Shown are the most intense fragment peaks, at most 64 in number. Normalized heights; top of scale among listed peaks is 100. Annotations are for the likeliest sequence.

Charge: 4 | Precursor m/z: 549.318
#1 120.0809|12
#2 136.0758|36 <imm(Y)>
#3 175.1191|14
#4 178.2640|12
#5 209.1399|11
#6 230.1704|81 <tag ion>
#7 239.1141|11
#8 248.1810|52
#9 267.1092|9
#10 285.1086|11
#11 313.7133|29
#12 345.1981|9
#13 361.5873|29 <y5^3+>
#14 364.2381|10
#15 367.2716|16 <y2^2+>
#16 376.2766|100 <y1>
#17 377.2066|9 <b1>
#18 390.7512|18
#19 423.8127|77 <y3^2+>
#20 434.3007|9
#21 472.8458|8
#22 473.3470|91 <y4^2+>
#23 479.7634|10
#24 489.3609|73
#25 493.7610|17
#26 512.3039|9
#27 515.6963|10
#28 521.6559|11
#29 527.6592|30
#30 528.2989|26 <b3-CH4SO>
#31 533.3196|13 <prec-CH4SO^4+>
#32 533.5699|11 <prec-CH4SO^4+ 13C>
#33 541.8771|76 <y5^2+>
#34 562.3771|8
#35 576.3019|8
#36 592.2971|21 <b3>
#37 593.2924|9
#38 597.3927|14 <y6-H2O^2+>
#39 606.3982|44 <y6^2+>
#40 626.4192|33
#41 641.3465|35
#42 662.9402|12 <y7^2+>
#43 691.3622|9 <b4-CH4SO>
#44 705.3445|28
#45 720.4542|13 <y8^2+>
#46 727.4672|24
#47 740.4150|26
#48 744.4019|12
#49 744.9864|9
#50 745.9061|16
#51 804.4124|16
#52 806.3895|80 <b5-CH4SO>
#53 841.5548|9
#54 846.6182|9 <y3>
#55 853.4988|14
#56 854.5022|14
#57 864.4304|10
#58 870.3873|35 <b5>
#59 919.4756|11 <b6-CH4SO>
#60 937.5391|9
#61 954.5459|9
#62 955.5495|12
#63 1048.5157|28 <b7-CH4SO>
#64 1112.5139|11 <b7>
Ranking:
1. [TMT6plex]-M[Oxidation]TNYDIEHVIK[TMT6plex]K[TMT6plex]	almost certain
Modified residues: a TMT 6/10/11-plex tag on the N-terminus, oxidation on M1, a TMT 6/10/11-plex tag on K11 and a TMT 6/10/11-plex tag on K12
Elemental formula: C90[13C]12H167N20[15N]3O27S
Calculated monoisotopic mass: 2193.2436 Da
Share of listed intensity explained: 56%
Bond coverage: 10 of 11
Measured neutral mass: 2193.243 Da

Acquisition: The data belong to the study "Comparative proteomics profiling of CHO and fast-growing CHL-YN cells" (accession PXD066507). The origin of the sample is Cricetulus griseus. Recorded for this sample: tmt channels: CHO-K1-IgG cells, CHL-YN-IgG cells, lung tissue (triplicates); fraction: 12. Protein cleavage by trypsin. The peptide ions were fragmented by HCD; the mass spectrometer was Orbitrap Fusion Lumos.